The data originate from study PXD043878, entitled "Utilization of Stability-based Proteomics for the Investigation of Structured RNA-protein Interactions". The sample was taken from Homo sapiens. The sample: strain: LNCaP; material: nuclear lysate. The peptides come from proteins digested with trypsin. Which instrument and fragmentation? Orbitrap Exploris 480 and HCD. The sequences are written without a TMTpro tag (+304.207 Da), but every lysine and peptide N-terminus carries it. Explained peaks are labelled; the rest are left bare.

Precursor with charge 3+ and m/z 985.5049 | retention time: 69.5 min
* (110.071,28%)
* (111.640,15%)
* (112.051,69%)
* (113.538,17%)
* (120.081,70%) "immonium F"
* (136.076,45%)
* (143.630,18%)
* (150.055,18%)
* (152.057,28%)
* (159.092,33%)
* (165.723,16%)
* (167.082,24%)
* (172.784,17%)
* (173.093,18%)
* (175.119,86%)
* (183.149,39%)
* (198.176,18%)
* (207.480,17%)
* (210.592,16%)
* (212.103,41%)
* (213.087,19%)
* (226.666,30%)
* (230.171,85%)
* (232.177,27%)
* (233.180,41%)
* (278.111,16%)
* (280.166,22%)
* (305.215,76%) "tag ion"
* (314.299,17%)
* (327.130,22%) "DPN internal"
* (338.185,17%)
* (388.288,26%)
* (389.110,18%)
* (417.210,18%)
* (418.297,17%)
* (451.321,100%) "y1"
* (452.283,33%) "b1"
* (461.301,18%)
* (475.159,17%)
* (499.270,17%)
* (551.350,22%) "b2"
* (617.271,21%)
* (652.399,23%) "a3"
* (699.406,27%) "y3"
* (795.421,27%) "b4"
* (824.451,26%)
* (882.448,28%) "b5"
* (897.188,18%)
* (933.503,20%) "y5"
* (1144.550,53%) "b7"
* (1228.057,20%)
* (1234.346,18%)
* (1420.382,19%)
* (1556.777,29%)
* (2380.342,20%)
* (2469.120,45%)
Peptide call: FVEDSFDPNINPTIGASFM(ox)TK [90%]
Modified residues: oxidation on M19; Formula: C121[13C]14H206N26[15N]4O41S; Error: -3.4 ppm; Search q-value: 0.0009; Species: Homo sapiens